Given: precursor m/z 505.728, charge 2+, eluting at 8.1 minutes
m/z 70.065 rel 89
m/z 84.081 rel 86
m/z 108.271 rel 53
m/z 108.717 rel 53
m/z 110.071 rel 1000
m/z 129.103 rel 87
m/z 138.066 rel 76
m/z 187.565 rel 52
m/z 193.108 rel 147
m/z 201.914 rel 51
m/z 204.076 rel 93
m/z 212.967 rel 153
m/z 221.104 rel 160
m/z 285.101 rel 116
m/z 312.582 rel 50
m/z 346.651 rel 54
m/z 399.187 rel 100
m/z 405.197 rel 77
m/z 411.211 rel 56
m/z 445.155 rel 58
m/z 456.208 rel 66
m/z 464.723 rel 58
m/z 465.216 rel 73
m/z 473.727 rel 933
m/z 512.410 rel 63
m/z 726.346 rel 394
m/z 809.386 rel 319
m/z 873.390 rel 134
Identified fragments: 399.187 = y4; 726.346 = y7; 873.390 = y8; 285.101 = b2; 809.386 = y8-CH4SO; 221.104 = b2-CH4SO; 346.651 = b6-NH3++; 473.727 = prec-CH4SO++; 70.065 = P immonium; 110.071 = H immonium
Possible sequences:
- HM(+15.99)GNRPPEG (confidence 60%)
- another sequence or form (confidence 40%)
Neutral mass: 1009.441 Da

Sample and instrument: This sample is of Bos taurus origin. The digestion used trypsin. The instrument in this experiment was Q Exactive HF.